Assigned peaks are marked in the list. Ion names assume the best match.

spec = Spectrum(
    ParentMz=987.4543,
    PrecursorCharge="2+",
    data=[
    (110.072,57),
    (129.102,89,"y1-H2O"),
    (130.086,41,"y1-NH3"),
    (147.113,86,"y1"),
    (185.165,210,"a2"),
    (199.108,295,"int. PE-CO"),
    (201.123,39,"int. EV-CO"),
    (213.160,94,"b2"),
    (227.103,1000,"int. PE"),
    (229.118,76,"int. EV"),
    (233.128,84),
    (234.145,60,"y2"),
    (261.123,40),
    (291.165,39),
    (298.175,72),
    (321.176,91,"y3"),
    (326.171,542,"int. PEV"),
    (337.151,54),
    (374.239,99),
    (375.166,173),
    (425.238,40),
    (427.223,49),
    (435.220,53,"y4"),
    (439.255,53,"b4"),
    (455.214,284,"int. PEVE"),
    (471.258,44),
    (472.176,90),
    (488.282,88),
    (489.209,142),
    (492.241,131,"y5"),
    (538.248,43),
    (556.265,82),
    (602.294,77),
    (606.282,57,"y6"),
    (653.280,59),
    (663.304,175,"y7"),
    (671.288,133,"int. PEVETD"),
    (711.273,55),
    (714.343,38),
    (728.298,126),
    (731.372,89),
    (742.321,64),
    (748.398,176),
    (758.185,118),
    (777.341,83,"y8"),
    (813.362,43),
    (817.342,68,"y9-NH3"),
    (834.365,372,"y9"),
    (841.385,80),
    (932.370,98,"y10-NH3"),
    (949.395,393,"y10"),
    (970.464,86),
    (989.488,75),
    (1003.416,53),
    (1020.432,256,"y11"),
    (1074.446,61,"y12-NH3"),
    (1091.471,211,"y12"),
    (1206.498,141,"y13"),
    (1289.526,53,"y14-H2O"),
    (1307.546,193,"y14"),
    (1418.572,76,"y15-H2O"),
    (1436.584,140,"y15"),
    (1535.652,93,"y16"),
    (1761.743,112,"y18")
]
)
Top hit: VLPEVETDAAN(deam)GNGNGNSSK, probable
Chemical formula: C79H128N24O35
Theoretical neutral mass: 1972.8974 Da
Matched intensity: 72%
Cleavages seen: 17 of 19
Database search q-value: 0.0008
Protein match: Purine nucleoside phosphorylase (LOC118272792, A0A9R0EMQ3)
Location: 21-40
Measured neutral mass: 1972.894 Da
Residues the ladder does not order: V1-L2, P3-E4

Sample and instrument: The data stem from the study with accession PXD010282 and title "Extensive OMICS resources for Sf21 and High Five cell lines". The study covers Spodoptera frugiperda and Trichoplusia ni. The sample: strain: Sf21; material: cells; extract: tryptic peptides, high pH reversed-phase prefractionated; method: MaxQuant Andromeda peak list, HCD FTMS. The digest was prepared with trypsin. Multiply charged fragments may be listed at their singly charged m/z, since the data were charge-deconvoluted.